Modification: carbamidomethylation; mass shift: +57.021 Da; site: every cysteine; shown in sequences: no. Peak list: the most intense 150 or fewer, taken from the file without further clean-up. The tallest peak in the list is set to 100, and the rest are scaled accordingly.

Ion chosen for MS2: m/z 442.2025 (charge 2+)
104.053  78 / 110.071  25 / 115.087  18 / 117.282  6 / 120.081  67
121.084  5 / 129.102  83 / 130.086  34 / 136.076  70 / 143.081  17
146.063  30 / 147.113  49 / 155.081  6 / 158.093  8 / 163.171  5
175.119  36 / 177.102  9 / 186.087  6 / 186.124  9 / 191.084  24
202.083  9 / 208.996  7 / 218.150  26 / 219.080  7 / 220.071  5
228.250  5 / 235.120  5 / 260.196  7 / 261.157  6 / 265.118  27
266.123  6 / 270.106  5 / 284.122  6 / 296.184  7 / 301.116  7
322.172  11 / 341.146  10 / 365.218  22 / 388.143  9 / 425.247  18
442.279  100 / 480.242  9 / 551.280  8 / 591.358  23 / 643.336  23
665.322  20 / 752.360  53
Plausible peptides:
1) MSNADFAK, probability 99%
Mods: none; Chemical formula: C37H58N10O13S; Monoisotopic mass: 882.3906 Da; Error: -0.1 ppm; Intensity explained: 51%; From protein: Spliceosome associated factor 3, U4/U6 recycling protein (SART3, Q15020)
Labelled peaks:
104.053	imm. M
120.081	imm. F
121.084	imm. F M+1
129.102	y1-H2O
130.086	y1-NH3
147.113	y1
158.093	internal-NA-CO
186.087	internal-NA
191.084	a2
202.083	internal-SN
218.150	y2
219.080	b2
301.116	internal-NAD
365.218	y3
388.143	internal-SNAD
480.242	y4
551.280	y5
665.322	y6
752.360	y7

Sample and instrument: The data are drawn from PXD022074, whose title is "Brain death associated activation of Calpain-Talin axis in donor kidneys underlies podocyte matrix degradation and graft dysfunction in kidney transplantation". Source organism: Homo sapiens. Recorded for this sample: run type: fraction series; material: kidney cortex biopsy, pooled; fraction: gel slice 06. The protein sample was treated with trypsin for digestion. The peptides were measured on Q Exactive HF.